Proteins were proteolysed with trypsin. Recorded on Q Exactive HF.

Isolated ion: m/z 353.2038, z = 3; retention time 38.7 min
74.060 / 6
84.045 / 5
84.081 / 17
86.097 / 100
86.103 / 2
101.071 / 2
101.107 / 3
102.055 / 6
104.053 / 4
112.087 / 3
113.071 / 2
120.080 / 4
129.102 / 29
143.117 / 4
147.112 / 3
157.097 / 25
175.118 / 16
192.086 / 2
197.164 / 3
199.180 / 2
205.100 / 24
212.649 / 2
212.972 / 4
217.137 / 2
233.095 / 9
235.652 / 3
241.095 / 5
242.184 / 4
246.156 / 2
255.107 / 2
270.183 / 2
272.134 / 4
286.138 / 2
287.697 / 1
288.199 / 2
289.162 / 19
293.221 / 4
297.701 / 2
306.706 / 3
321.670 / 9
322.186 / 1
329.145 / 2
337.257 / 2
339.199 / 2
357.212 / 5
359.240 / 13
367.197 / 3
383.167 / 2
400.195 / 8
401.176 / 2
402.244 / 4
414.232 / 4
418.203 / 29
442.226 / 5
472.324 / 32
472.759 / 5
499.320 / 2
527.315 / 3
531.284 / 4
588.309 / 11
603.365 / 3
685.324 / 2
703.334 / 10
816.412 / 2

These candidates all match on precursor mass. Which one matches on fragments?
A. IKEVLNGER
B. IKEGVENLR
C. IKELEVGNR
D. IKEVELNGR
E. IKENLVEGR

Choice B, IKEGVENLR.

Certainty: confident
Fragment matches: 175.118 y1, 288.199 y2, 402.244 y3, 531.284 y4, 816.412 y7, 472.759 y8++, 242.184 b2, 527.315 b5, 400.195 y7-NH3++, 499.320 a5, 286.138 internal-EGV, 414.232 internal-KEGV, 84.045 Imm-E-H2O, 84.081 Imm-K-NH3, 86.097 Imm-L/I, 101.107 Imm-K, 102.055 Imm-E, 112.087 Imm-R-NH3